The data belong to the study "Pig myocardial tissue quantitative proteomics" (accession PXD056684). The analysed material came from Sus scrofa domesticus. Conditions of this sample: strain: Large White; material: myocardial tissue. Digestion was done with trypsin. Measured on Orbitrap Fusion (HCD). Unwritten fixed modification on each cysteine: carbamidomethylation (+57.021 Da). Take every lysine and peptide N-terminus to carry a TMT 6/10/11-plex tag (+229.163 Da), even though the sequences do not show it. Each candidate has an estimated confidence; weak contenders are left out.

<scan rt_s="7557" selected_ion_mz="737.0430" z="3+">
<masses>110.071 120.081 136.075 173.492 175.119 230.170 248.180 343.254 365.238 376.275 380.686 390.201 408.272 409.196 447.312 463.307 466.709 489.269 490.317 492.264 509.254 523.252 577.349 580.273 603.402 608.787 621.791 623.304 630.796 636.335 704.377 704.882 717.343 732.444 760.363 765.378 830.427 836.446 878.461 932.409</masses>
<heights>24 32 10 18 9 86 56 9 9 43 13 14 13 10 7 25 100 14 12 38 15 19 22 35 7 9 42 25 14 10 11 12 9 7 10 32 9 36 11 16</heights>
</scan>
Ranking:
  FDMHGDINTIVCNSK	almost certain, 99%
Mods: only the fixed ones
Formula: C89[13C]8H155N23[15N]2O29S2
Precursor error: -0.1 ppm
Cleavages seen: 12 of 14
Measured neutral mass: 2208.107 Da
Order taken from the database: F1-D2, V11-C12
Peak labels: 110.071 immonium H | 120.081 immonium F | 230.170 tag ion | 376.275 y1 | 380.686 b4(2+) | 409.196 b5(2+) | 463.307 y2 | 466.709 b6(2+) | 492.264 b2 | 523.252 b7(2+) | 577.349 y3 | 580.273 b8(2+) | 621.791 b9-H2O(2+) | 623.304 b3 | 630.796 b9(2+) | 760.363 b4 | 836.446 y5 | 932.409 b6